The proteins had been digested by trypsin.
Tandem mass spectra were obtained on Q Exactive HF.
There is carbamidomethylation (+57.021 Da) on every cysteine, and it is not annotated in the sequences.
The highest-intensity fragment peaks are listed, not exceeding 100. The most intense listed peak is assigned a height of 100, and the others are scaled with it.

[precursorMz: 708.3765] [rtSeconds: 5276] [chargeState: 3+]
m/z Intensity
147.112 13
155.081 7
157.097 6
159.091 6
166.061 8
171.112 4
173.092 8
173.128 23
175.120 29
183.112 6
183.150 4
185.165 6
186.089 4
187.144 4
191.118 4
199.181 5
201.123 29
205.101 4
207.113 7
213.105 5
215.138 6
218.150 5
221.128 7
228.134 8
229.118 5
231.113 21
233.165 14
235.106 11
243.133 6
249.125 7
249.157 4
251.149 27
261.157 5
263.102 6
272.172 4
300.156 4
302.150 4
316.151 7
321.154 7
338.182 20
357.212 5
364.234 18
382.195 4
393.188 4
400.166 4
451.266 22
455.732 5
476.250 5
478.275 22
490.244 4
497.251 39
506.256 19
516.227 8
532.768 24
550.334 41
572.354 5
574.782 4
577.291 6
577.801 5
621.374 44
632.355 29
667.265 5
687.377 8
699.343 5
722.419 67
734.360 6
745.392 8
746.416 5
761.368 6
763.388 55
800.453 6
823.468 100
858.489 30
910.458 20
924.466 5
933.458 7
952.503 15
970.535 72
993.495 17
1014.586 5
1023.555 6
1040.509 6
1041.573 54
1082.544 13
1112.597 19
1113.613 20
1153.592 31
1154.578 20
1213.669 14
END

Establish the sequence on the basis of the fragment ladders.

The precursor at m/z 708.3765 with charge 3+ has a neutral mass of 2122.108 Da.

Reading from the C-terminal end, the y series starts at water plus a proton (19.018):
y1 175.120: +156.102 = R
y2 338.182: +163.062 = Y
y3 451.266: +113.084 = L/I
y4 550.334: +99.068 = V
y5 621.374: +71.040 = A
y6 722.419: +101.045 = T
y7 823.468: +101.049 = T
y8 970.535: +147.067 = F
y9 1041.573: +71.038 = A
y10 1112.597: +71.024 = A
Difference between MH+ and the last y ion: 1010.52 = a gap, not read here

For the b series, read from the N-terminus and start from a proton (1.007):
b2 251.149: +250.142 = possibly H + L/I
b3 364.234: +113.085 = L/I
b4 478.275: +114.041 = N
b6 632.355: +154.080 = possibly G + P
b7 763.388: +131.033 = M
b8 910.458: +147.070 = F
b10 1082.544: +172.086 = possibly A + T
b11 1153.592: +71.048 = A

Joining the ladders at b 910.458 and y 1112.597: 101.07 = T

These singly charged ions give only part of the sequence: [gap 250.142]LN[gap 154.080]MFTAAFTTAVLYR. Read L as L or I.

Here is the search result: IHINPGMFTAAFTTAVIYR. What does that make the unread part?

- IH: calculated 250.143, observed 250.142
- PG: calculated 154.074, observed 154.080
Total: 2122.103 Da calculated, 2122.108 Da from the precursor.

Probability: 0.99
Peak labels: [(155.081, "PG internal"), (171.112, "AV internal"), (173.092, "TA internal"), (175.120, "y1"), (221.128, "FT-CO internal"), (228.134, "IN internal"), (231.113, "FT-H2O internal"), (249.125, "FT internal"), (251.149, "b2"), (321.154, "y2-NH3"), (338.182, "y2"), (364.234, "b3"), (382.195, "b7++"), (400.166, "NPGM internal"), (451.266, "y3"), (455.732, "b8++"), (478.275, "b4"), (497.251, "b9-H2O++"), (506.256, "b9++"), (532.768, "b10-H2O++"), (550.334, "y4"), (577.291, "b11++"), (621.374, "y5"), (632.355, "b6"), (722.419, "y6"), (745.392, "b7-H2O"), (763.388, "b7"), (823.468, "y7"), (910.458, "b8"), (970.535, "y8"), (993.495, "b9-H2O"), (1023.555, "y9-H2O"), (1041.573, "y9"), (1082.544, "b10"), (1112.597, "y10"), (1153.592, "b11"), (1213.669, "y11")]